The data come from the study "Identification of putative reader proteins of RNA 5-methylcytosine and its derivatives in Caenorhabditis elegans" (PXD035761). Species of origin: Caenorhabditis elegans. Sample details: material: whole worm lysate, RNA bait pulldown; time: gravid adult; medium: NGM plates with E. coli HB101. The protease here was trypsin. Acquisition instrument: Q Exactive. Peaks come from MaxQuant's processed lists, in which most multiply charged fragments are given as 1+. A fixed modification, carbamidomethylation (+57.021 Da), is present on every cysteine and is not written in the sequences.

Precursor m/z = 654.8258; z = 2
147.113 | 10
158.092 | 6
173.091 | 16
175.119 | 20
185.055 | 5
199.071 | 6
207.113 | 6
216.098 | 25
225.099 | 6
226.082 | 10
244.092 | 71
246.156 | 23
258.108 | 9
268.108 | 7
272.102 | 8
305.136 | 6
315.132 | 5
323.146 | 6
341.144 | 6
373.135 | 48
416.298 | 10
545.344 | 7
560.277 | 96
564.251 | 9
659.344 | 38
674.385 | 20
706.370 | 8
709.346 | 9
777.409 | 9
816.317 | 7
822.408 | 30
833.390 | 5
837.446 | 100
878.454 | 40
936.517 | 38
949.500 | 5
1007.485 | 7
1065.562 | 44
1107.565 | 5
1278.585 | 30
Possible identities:
#1 NEEVYEEIRK 99%
Mods: none | Chemical formula: C56H89N15O21 | Monoisotopic mass: 1307.6357 Da | Error: +1.0 ppm | From protein: Pre-mRNA-splicing factor CWC22 homolog (let-858, Q17336) | Location: 430-439 | Organism: Caenorhabditis elegans
Marked peaks:
147.113 | 10 = y(1)
158.092 | 6 = ?
173.091 | 16 = ?
175.119 | 20 = ?
185.055 | 5 = ?
199.071 | 6 = ?
207.113 | 6 = ?
216.098 | 25 = a(2)
225.099 | 6 = ?
226.082 | 10 = b(2)-H2O
244.092 | 71 = b(2)
246.156 | 23 = ?
258.108 | 9 = ?
268.108 | 7 = ?
272.102 | 8 = ?
305.136 | 6 = ?
315.132 | 5 = ?
323.146 | 6 = ?
341.144 | 6 = ?
373.135 | 48 = b(3)
416.298 | 10 = y(3)
545.344 | 7 = y(4)
560.277 | 96 = ?
564.251 | 9 = ?
659.344 | 38 = ?
674.385 | 20 = y(5)
706.370 | 8 = ?
709.346 | 9 = ?
777.409 | 9 = ?
816.317 | 7 = ?
822.408 | 30 = ?
833.390 | 5 = ?
837.446 | 100 = y(6)
878.454 | 40 = ?
936.517 | 38 = y(7)
949.500 | 5 = ?
1007.485 | 7 = ?
1065.562 | 44 = y(8)
1107.565 | 5 = ?
1278.585 | 30 = ?